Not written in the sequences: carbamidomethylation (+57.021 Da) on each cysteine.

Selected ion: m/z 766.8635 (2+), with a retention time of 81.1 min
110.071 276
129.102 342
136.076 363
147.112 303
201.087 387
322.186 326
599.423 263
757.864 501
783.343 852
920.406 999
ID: EALGEIHGAEESYK
Assignment confidence: probable, 90%
Alternatives: -
Calculated mass: 1531.7155 Da
Mass error: -2.0 ppm
Share of listed intensity explained: 87%
Measured neutral mass: 1531.712 Da
Ions assigned:
110.071,imm H
129.102,y1-H2O
136.076,imm Y
147.112,y1
201.087,b2
757.864,prec-H2O^2
783.343,y7
920.406,y8

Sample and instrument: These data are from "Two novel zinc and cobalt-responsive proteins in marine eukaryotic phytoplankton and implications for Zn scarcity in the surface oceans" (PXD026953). Sample conditions: organism: Thalassiosira pseudonana; strain: CCMP1335; material: whole cells; treatment: zinc added (no cobalt); time: log phase; medium: EDTA-buffered trace metal seawater medium. The digest was prepared with trypsin. Source instrument: Q Exactive.